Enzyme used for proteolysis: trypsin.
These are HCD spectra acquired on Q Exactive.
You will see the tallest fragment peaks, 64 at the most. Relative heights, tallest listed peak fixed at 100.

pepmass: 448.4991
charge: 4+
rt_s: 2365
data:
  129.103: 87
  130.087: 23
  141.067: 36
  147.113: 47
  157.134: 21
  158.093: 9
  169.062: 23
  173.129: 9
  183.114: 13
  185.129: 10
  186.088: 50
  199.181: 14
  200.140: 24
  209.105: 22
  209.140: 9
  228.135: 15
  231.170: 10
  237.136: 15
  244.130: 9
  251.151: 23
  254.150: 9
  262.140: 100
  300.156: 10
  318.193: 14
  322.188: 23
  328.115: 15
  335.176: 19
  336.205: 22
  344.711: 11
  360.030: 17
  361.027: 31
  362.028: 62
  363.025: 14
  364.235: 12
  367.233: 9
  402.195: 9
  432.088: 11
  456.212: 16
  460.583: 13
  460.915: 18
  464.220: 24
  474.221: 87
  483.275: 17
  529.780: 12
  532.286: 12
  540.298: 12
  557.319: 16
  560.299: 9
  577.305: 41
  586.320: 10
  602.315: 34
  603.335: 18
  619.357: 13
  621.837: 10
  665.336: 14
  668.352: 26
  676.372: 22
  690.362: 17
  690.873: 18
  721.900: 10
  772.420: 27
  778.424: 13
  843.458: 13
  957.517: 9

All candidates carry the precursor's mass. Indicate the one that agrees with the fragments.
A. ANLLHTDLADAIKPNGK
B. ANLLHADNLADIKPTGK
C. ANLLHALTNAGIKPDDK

Option: C; peptide: ANLLHALTNAGIKPDDK. b and y ions with a match: 5 for A, 6 for B and 12 for C.

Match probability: 99%
Peak annotations: 129.103: y1-H2O; 130.087: y1-NH3; 147.113: y1; 157.134: int. AL-CO; 158.093: a2; 169.062: b2-NH3; 185.129: int. AL; 186.088: b2; 200.140: int. NL-CO; 209.105: int. HA; 228.135: int. NL; 244.130: y2-H2O; 251.151: int. LH; 262.140: y2; 322.188: int. LHA; 328.115: int. PDD; 364.235: int. LLH; 456.212: y4-H2O; 460.583: y13^3; 460.915: y13^3 M+1; 474.221: y4; 529.780: y10^2; 532.286: b5-NH3; 586.320: y11^2; 602.315: y5; 621.837: y12^2; 690.362: y13^2; 772.420: y7; 843.458: y8
Likely co-fragmented peptide: HVVFGQVIEGMK (3+), giving 237.136: b2; 335.176: y3; 336.205: b3; 464.220: y4; 483.275: b4; 540.298: b5; 577.305: y5; 668.352: b6; 676.372: y6